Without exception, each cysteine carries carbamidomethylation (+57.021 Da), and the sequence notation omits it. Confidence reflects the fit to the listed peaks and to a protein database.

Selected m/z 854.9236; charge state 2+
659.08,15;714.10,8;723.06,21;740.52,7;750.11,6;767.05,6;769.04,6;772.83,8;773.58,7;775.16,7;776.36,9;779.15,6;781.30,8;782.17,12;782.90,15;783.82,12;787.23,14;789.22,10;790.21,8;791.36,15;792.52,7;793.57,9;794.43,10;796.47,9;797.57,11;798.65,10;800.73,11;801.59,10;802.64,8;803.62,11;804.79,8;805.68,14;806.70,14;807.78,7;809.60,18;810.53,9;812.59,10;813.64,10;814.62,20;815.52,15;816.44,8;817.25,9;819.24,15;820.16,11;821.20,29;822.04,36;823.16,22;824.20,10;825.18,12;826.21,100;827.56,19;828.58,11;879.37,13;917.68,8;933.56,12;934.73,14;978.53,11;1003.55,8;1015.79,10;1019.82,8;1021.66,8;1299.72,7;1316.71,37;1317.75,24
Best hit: YTKPNGDKELSEAEK
Conf.: 0.90
Mods: none
Monoisotopic mass: 1707.8315 Da
Error: +0.6 ppm
Intensity explained: 14%
Cleavages seen: 3 of 14
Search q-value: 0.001
Protein match: Protein O-GlcNAcase (OGA, O60502)
Observed mass: 1707.833 Da
Annotated peaks:
* 659.08 = y12^2
* 723.06 = y13^2
* 776.36 = b7
* 933.56 = y8
* 1299.72 = y12-NH3
* 1316.71 = y12
* 1317.75 = y12 isotope

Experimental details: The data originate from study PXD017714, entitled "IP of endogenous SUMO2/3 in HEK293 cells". Source species: Homo sapiens. The sample: strain: HEK293 Flp-In T-REx; material: cells; genotype: tetracycline-inducible BirA*-glucocorticoid receptor (wild type GR); treatment: vehicle (ethanol); time: 2 h; temperature: heat shock 43 °C; extract: SUMO2/3 immunoprecipitation. Proteins were subjected to digestion with trypsin. Instrument: LTQ Orbitrap Elite (fragmentation by CID). MS2 resolution: low (0.5 m/z tolerance).